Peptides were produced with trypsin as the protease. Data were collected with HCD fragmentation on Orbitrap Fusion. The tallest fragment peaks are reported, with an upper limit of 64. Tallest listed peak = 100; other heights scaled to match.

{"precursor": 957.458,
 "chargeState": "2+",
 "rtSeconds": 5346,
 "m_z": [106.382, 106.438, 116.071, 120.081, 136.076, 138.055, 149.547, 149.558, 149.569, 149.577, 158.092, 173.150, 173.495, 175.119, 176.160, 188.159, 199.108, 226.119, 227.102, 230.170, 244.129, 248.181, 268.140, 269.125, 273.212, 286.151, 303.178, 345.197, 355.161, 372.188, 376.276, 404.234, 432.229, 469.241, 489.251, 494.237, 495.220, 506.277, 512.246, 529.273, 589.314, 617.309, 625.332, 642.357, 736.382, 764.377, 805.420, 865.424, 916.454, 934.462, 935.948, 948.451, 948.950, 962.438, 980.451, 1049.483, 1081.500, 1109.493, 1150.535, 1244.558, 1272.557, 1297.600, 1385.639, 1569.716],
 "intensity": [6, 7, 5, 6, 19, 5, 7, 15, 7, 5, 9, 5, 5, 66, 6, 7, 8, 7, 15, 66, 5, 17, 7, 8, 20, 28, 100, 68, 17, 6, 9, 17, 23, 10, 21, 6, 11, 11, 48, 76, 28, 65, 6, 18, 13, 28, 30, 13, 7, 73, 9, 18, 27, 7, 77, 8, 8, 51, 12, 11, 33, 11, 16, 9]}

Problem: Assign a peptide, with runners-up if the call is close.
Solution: (+229.16)-DSGQFTDEYLPEQR
Assignment confidence: 99%

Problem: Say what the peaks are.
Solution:
120.081 immonium F
136.076 immonium Y
158.092 y1-NH3
175.119 y1
199.108 internal PE-CO
227.102 internal PE
230.170 intact tag
286.151 y2-NH3
303.178 y2
345.197 b1
355.161 internal PEQ
404.234 a2
432.229 b2
489.251 b3
512.246 y4-NH3
529.273 y4
589.314 a4
617.309 b4
625.332 y5-NH3
642.357 y5
736.382 a5
764.377 b5
805.420 y6
865.424 b6
916.454 y7-H2O
934.462 y7
948.451 precursor-H2O^2
948.950 precursor-NH3^2
962.438 b7-H2O
980.451 b7
1049.483 y8
1081.500 a8
1109.493 b8
1150.535 y9
1244.558 a9
1272.557 b9
1297.600 y10
1385.639 b10
1569.716 y13

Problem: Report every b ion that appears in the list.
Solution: b1, b2, b3, b4, b5, b6, b7, b8, b9 and b10.

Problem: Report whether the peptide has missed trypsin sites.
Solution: No.

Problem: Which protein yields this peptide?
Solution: Nidogen-2 (NID2, A0A8D1KR58), residues 1360 to 1373; the same sequence is also encoded elsewhere (other genes: 2).

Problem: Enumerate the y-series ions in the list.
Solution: y1, y2, y4, y5, y6, y7, y8, y9, y10 and y13.